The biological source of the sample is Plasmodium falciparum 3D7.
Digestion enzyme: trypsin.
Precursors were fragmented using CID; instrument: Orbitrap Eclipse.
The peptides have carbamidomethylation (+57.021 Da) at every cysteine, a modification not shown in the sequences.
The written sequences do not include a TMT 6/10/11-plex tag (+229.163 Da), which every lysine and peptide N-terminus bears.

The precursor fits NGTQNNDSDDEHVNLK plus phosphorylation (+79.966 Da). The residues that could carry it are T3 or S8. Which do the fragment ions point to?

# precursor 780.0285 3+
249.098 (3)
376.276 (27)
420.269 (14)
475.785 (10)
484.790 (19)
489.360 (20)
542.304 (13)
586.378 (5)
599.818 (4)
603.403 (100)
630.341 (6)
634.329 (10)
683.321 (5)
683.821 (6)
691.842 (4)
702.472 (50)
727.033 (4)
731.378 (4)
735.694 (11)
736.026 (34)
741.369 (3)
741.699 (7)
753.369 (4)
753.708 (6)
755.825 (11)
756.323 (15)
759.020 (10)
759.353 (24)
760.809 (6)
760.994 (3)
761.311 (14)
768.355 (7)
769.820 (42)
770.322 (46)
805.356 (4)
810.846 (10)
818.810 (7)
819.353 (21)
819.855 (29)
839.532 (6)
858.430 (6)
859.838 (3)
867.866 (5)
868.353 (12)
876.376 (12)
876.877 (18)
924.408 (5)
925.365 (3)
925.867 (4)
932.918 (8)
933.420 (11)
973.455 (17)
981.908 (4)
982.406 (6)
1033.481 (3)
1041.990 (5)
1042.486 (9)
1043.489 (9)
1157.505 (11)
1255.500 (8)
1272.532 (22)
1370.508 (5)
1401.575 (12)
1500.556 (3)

Site assignment: S8 (NGTQNNDS[Phospho]DDEHVNLK). When tested against b4 at 630.341, b6 at 858.430 and b7 at 973.455, the placement at S8 holds and the placement at T3 does not.

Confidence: 0.99
Fragment assignments:
- 376.276: y1
- 420.269: y5 2+
- 475.785: y6-H2O 2+
- 484.790: y6 2+
- 489.360: y2
- 542.304: y7 2+
- 586.378: y3-NH3
- 599.818: y8 2+
- 603.403: y3
- 630.341: b4
- 634.329: y9-H3PO4 2+
- 683.321: y9 2+
- 683.821: y9 2+ M+1
- 691.842: y10-H3PO4 2+
- 702.472: y4
- 769.820: b12-H3PO4 2+
- 770.322: b12-H3PO4 2+ M+1
- 818.810: b12 2+
- 819.353: b13-H3PO4 2+
- 819.855: b13-H3PO4 2+ M+1
- 839.532: y5
- 858.430: b6
- 859.838: b13-NH3 2+
- 876.376: b14-H3PO4 2+
- 876.877: b14-H3PO4 2+ M+1
- 925.365: b14 2+
- 925.867: b14 2+ M+1
- 932.918: b15-H3PO4 2+
- 933.420: b15-H3PO4 2+ M+1
- 973.455: b7
- 981.908: b15 2+
- 982.406: b15 2+ M+1
- 1042.486: b8-H3PO4
- 1043.489: b8-H3PO4 M+1
- 1157.505: b9-H3PO4
- 1272.532: b10-H3PO4
- 1370.508: b10
- 1401.575: b11-H3PO4